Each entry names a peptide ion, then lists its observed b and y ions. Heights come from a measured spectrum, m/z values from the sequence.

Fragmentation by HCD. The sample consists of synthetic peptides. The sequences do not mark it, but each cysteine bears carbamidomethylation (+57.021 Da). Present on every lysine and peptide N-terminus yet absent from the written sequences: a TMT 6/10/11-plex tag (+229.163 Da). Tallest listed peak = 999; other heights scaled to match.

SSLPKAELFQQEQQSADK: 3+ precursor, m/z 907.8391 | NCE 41
mz 1171.709 intensity 130 (b_7)
mz 1042.666 intensity 40 (b_6)
mz 1034.532 intensity 90 (y_7)
mz 973.043 intensity 50 (b_13^2)
mz 971.629 intensity 50 (b_5)
mz 909.014 intensity 60 (b_12^2)
mz 905.489 intensity 100 (y_6)
mz 844.493 intensity 100 (b_11^2)
mz 780.464 intensity 210 (b_10^2)
mz 777.430 intensity 150 (y_5)
mz 716.434 intensity 260 (b_9^2)
mz 649.372 intensity 410 (y_4)
mz 642.900 intensity 320 (b_8^2)
mz 614.371 intensity 30 (b_4)
mz 586.358 intensity 919 (b_7^2)
mz 562.340 intensity 250 (y_3)
mz 521.837 intensity 110 (b_6^2)
mz 517.318 intensity 500 (b_3)
mz 491.303 intensity 280 (y_2)
mz 486.318 intensity 180 (b_5^2)
mz 404.234 intensity 539 (b_2)
mz 376.276 intensity 999 (y_1)
mz 317.202 intensity 190 (b_1)

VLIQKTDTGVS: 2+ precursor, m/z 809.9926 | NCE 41
mz 1290.747 intensity 70 (y_10)
mz 1256.798 intensity 30 (b_7)
mz 1177.663 intensity 60 (y_9)
mz 1064.578 intensity 70 (y_8)
mz 936.520 intensity 100 (y_7)
mz 757.471 intensity 40 (b_10^2)
mz 707.937 intensity 180 (b_9^2)
mz 683.465 intensity 240 (b_4)
mz 679.426 intensity 90 (b_8^2)
mz 628.903 intensity 559 (b_7^2)
mz 571.389 intensity 60 (b_6^2)
mz 555.407 intensity 430 (b_3)
mz 520.865 intensity 110 (b_5^2)
mz 442.323 intensity 899 (b_2)
mz 329.239 intensity 999 (b_1)

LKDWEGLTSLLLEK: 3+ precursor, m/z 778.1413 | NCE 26
mz 979.074 intensity 250 (b_13^2)
mz 914.553 intensity 500 (b_12^2)
mz 858.011 intensity 999 (b_11^2)
mz 801.469 intensity 749 (b_10^2)
mz 744.927 intensity 500 (b_9^2)
mz 731.486 intensity 500 (y_4)
mz 701.411 intensity 250 (b_8^2)
mz 650.887 intensity 250 (b_7^2)
mz 618.402 intensity 749 (y_3)
mz 505.318 intensity 500 (y_2)
mz 408.273 intensity 500 (b_3^2)
mz 376.276 intensity 250 (y_1)

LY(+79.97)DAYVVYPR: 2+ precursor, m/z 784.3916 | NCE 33
mz 1393.664 intensity 100 (b_9)
mz 1296.611 intensity 280 (b_8)
mz 1225.529 intensity 190 (y_9)
mz 1133.548 intensity 669 (b_7)
mz 1034.480 intensity 629 (b_6)
mz 982.499 intensity 80 (y_8)
mz 935.411 intensity 619 (b_5)
mz 867.472 intensity 939 (y_7)
mz 796.435 intensity 140 (y_6)
mz 772.348 intensity 350 (b_4)
mz 701.311 intensity 999 (b_3)
mz 633.372 intensity 200 (y_5)
mz 586.284 intensity 110 (b_2)
mz 534.303 intensity 360 (y_4)
mz 435.235 intensity 609 (y_3)
mz 343.254 intensity 300 (b_1)
mz 272.172 intensity 789 (y_2)
mz 175.119 intensity 210 (y_1)

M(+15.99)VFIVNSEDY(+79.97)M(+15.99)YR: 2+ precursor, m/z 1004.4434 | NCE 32
mz 1631.681 intensity 60 (y_12)
mz 1532.613 intensity 120 (y_11)
mz 1385.544 intensity 110 (y_10)
mz 1280.639 intensity 170 (b_9)
mz 1272.460 intensity 230 (y_9)
mz 1173.392 intensity 210 (y_8)
mz 1165.612 intensity 60 (b_8)
mz 1059.349 intensity 100 (y_7)
mz 949.538 intensity 160 (b_6)
mz 843.274 intensity 140 (y_5)
mz 835.495 intensity 340 (b_5)
mz 736.427 intensity 569 (b_4)
mz 728.247 intensity 470 (y_4)
mz 623.342 intensity 579 (b_3)
mz 476.274 intensity 579 (b_2)
mz 377.206 intensity 999 (b_1)
mz 338.182 intensity 280 (y_2)
mz 175.119 intensity 739 (y_1)

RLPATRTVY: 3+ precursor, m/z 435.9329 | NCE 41
mz 920.520 intensity 40 (y_8)
mz 807.436 intensity 220 (y_7)
mz 768.493 intensity 50 (b_5)
mz 710.383 intensity 170 (y_6)
mz 639.346 intensity 130 (y_5)
mz 538.298 intensity 40 (y_4)
mz 513.325 intensity 10 (b_7^2)
mz 462.801 intensity 10 (b_6^2)
mz 404.222 intensity 20 (y_7^2)
mz 386.271 intensity 120 (b_1)
mz 384.750 intensity 140 (b_5^2)
mz 334.226 intensity 140 (b_4^2)
mz 298.708 intensity 40 (b_3^2)
mz 281.150 intensity 30 (y_2)
mz 250.181 intensity 50 (b_2^2)
mz 193.639 intensity 999 (b_1^2)
mz 182.081 intensity 310 (y_1)

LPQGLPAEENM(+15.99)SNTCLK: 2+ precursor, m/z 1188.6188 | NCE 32
mz 1936.931 intensity 20 (y_15)
mz 1808.872 intensity 50 (y_14)
mz 1638.766 intensity 529 (y_12)
mz 1541.714 intensity 30 (y_11)
mz 1470.677 intensity 70 (y_10)
mz 1341.634 intensity 110 (y_9)
mz 1278.689 intensity 90 (b_10)
mz 1212.591 intensity 120 (y_8)
mz 1164.646 intensity 140 (b_9)
mz 1098.548 intensity 70 (y_7)
mz 1035.604 intensity 140 (b_8)
mz 1017.495 intensity 799 (y_16^2)
mz 951.513 intensity 180 (y_6)
mz 906.561 intensity 70 (b_7)
mz 876.429 intensity 40 (y_13^2)
mz 864.481 intensity 120 (y_5)
mz 819.887 intensity 240 (y_12^2)
mz 750.438 intensity 120 (y_4)
mz 738.471 intensity 999 (b_5)
mz 649.390 intensity 170 (y_3)
mz 625.387 intensity 290 (b_4)
mz 568.366 intensity 160 (b_3)
mz 489.360 intensity 80 (y_2)
mz 440.307 intensity 30 (b_2)
mz 376.276 intensity 310 (y_1)
mz 343.254 intensity 929 (b_1)

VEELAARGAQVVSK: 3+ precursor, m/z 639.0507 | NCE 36
mz 1539.869 intensity 20 (b_13)
mz 1452.837 intensity 40 (b_12)
mz 1353.769 intensity 40 (b_11)
mz 1254.700 intensity 20 (b_10)
mz 1126.642 intensity 30 (b_9)
mz 998.583 intensity 30 (b_7)
mz 917.562 intensity 400 (y_7)
mz 860.540 intensity 120 (y_6)
mz 842.482 intensity 330 (b_6)
mz 793.957 intensity 999 (y_13^2)
mz 789.503 intensity 190 (y_5)
mz 771.445 intensity 500 (b_5)
mz 770.438 intensity 170 (b_13^2)
mz 729.435 intensity 509 (y_12^2)
mz 726.922 intensity 260 (b_12^2)
mz 700.408 intensity 400 (b_4)
mz 677.388 intensity 260 (b_11^2)
mz 664.914 intensity 579 (y_11^2)
mz 661.445 intensity 509 (y_4)
mz 627.854 intensity 300 (b_10^2)
mz 608.372 intensity 160 (y_10^2)
mz 587.324 intensity 470 (b_3)
mz 572.854 intensity 90 (y_9^2)
mz 563.825 intensity 80 (b_9^2)
mz 562.376 intensity 989 (y_3)
mz 537.335 intensity 70 (y_8^2)
mz 528.306 intensity 70 (b_8^2)
mz 499.795 intensity 450 (b_7^2)
mz 463.308 intensity 999 (y_2)
mz 459.285 intensity 50 (y_7^2)
mz 458.281 intensity 360 (b_2)
mz 395.255 intensity 20 (y_5^2)
mz 376.276 intensity 430 (y_1)
mz 329.239 intensity 480 (b_1)
mz 281.692 intensity 20 (y_3^2)

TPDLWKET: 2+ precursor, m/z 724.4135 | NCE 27
mz 1117.609 intensity 999 (y_7)
mz 1020.556 intensity 30 (y_6)
mz 905.529 intensity 559 (y_5)
mz 842.461 intensity 50 (b_5)
mz 792.445 intensity 100 (y_4)
mz 664.884 intensity 519 (b_7^2)
mz 656.382 intensity 70 (b_4)
mz 606.366 intensity 120 (y_3)
mz 600.363 intensity 230 (b_6^2)
mz 559.308 intensity 90 (y_7^2)
mz 543.298 intensity 519 (b_3)
mz 331.218 intensity 729 (b_1)

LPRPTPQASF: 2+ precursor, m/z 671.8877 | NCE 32
mz 1177.689 intensity 50 (b_9)
mz 1090.657 intensity 100 (b_8)
mz 1019.620 intensity 120 (b_7)
mz 1000.521 intensity 999 (y_9)
mz 794.509 intensity 310 (b_5)
mz 747.367 intensity 70 (y_7)
mz 596.408 intensity 80 (b_3)
mz 589.348 intensity 599 (b_9^2)
mz 549.267 intensity 270 (y_5)
mz 545.832 intensity 330 (b_8^2)
mz 510.314 intensity 340 (b_7^2)
mz 446.284 intensity 30 (b_6^2)
mz 397.758 intensity 50 (b_5^2)
mz 343.254 intensity 519 (b_1)
mz 324.155 intensity 30 (y_3)
mz 253.118 intensity 150 (y_2)
mz 166.086 intensity 130 (y_1)

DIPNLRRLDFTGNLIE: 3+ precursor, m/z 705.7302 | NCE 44
mz 938.562 intensity 10 (b_6)
mz 885.997 intensity 20 (y_15^2)
mz 871.481 intensity 100 (b_13^2)
mz 814.460 intensity 30 (b_12^2)
mz 785.949 intensity 10 (b_11^2)
mz 782.461 intensity 50 (b_5)
mz 735.425 intensity 10 (b_10^2)
mz 669.377 intensity 140 (b_4)
mz 661.891 intensity 150 (b_9^2)
mz 604.377 intensity 70 (b_8^2)
mz 555.334 intensity 20 (b_3)
mz 547.835 intensity 60 (b_7^2)
mz 469.785 intensity 60 (b_6^2)
mz 458.281 intensity 539 (b_2)
mz 345.197 intensity 999 (b_1)
mz 261.145 intensity 110 (y_2)
mz 148.060 intensity 190 (y_1)

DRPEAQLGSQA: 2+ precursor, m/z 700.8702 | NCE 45
mz 1183.627 intensity 30 (b_9)
mz 1096.595 intensity 70 (b_8)
mz 1056.543 intensity 50 (y_10)
mz 1039.573 intensity 50 (b_7)
mz 926.489 intensity 210 (b_6)
mz 798.431 intensity 170 (b_5)
mz 727.394 intensity 220 (b_4)
mz 656.346 intensity 30 (b_10^2)
mz 598.351 intensity 30 (b_3)
mz 592.317 intensity 120 (b_9^2)
mz 548.801 intensity 380 (b_8^2)
mz 520.290 intensity 210 (b_7^2)
mz 501.298 intensity 250 (b_2)
mz 463.748 intensity 999 (b_6^2)
mz 399.719 intensity 210 (b_5^2)
mz 345.197 intensity 430 (b_1)
mz 305.146 intensity 40 (y_3)
mz 218.114 intensity 130 (y_2)

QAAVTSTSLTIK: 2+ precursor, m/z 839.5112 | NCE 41
mz 1320.794 intensity 20 (y_11)
mz 1249.756 intensity 20 (y_10)
mz 1189.663 intensity 30 (b_10)
mz 1178.719 intensity 20 (y_9)
mz 1088.615 intensity 30 (b_9)
mz 1079.651 intensity 70 (y_8)
mz 978.603 intensity 60 (y_7)
mz 975.531 intensity 90 (b_8)
mz 891.571 intensity 50 (y_6)
mz 888.499 intensity 60 (b_7)
mz 790.524 intensity 80 (y_5)
mz 787.451 intensity 100 (b_6)
mz 703.492 intensity 80 (y_4)
mz 700.419 intensity 190 (b_5)
mz 599.371 intensity 470 (b_4)
mz 590.407 intensity 270 (y_3)
mz 500.303 intensity 999 (b_3)
mz 489.360 intensity 260 (y_2)
mz 429.266 intensity 799 (b_2)
mz 376.276 intensity 649 (y_1)
mz 358.229 intensity 879 (b_1)